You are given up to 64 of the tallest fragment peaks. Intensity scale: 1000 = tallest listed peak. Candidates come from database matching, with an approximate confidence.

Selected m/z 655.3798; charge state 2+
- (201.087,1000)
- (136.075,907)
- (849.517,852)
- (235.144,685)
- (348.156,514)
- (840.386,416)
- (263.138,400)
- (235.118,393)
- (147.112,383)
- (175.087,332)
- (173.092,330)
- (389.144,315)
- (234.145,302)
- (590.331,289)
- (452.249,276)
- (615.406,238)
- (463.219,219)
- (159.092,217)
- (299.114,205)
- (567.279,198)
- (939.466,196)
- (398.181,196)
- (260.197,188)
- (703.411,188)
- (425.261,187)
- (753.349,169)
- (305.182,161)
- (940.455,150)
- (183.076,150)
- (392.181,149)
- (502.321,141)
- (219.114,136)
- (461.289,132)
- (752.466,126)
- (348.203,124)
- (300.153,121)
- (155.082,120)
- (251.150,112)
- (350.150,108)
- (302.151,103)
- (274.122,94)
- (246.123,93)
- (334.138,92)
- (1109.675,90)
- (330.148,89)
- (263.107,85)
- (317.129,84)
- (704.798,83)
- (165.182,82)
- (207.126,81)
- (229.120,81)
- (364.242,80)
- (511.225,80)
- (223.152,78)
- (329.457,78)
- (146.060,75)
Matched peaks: {"147.11": "y1 +K", "260.20": "y2 +L", "502.32": "y4 +LE", "615.41": "y5 +L", "752.47": "y6 +H", "849.52": "y7 +P", "425.26": "y7++", "1109.68": "y9 +FL", "201.09": "b2 +EA", "348.16": "b3 +F", "183.08": "b2-H2O", "330.15": "b3-H2O", "173.09": "a2", "348.20": "internal-LPH", "461.29": "internal-LPHL", "590.33": "internal-PHLLE", "703.41": "internal-PHLLEL"}
Interpretation: EAFLPHLLELK, 0.99
PTMs: none; Chemical formula: C63H100N14O16; Calculated mass: 1308.7442 Da; Precursor mass error: +0.7 ppm; Bond coverage: 8 of 10; Termini: one end was not made by the enzyme

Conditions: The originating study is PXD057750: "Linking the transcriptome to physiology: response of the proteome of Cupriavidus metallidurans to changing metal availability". The specimen is from Cupriavidus metallidurans CH34. Recorded for this sample: medium: Tris-buffered mineral salt medium with sodium gluconate. Protease used: trypsin. MS/MS on Orbitrap Exploris 480, fragmentation by HCD.